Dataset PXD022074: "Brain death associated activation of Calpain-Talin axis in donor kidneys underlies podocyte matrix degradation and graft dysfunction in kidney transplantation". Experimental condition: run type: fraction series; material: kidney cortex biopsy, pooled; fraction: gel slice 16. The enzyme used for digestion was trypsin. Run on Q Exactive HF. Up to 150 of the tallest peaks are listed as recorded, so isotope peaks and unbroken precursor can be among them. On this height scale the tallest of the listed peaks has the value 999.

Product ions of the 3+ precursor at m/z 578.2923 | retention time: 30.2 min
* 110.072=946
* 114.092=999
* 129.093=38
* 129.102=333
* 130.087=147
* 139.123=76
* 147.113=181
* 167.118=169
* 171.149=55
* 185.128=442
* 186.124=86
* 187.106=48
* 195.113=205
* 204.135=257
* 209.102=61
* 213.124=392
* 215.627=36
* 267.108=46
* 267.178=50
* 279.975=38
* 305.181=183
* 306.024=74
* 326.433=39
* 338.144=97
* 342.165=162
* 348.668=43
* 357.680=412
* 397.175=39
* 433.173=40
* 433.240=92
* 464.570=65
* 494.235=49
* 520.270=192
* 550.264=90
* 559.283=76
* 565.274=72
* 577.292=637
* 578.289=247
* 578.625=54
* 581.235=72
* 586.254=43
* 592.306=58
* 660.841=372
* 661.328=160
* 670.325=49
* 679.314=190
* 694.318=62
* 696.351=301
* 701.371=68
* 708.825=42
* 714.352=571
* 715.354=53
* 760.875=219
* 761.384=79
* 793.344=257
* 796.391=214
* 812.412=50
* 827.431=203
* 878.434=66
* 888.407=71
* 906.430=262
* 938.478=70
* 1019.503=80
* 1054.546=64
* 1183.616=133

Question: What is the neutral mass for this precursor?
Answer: The neutral mass is 1731.855 Da, from (m/z − 1.00728) × 3.

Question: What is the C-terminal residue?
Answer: Lysine, symbol K.

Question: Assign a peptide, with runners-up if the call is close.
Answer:
1. [Acetyl]-VAEAHENIIHGSGATGK 90%

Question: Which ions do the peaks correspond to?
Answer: 110.072 -> imm H; 114.092 -> a1; 129.102 -> y1-H2O; 130.087 -> y1-NH3; 147.113 -> y1; 185.128 -> a2; 186.124 -> y2-H2O; 187.106 -> y2-NH3; 195.113 -> b2-H2O; 204.135 -> y2; 209.102 -> int. AH; 213.124 -> b2; 267.108 -> int. HE; 305.181 -> y3; 338.144 -> int. EAH; 342.165 -> b3; 348.668 -> y8-H2O 2+; 357.680 -> y8 2+; 397.175 -> b7 2+; 433.240 -> y5; 464.570 -> y14 3+; 494.235 -> int. HENI; 520.270 -> y6; 550.264 -> b5; 559.283 -> y7-H2O; 578.289 -> parent 3+; 578.625 -> parent 3+ isotope; 592.306 -> y12 2+; 660.841 -> y13 2+; 670.325 -> b13-H2O 2+; 679.314 -> b6; 696.351 -> y14 2+; 714.352 -> y8; 715.354 -> y8 isotope; 760.875 -> y15 2+; 793.344 -> b7; 796.391 -> y16 2+; 827.431 -> y9; 878.434 -> a8; 888.407 -> b8-H2O; 906.430 -> b8; 1019.503 -> b9; 1054.546 -> y11; 1183.616 -> y12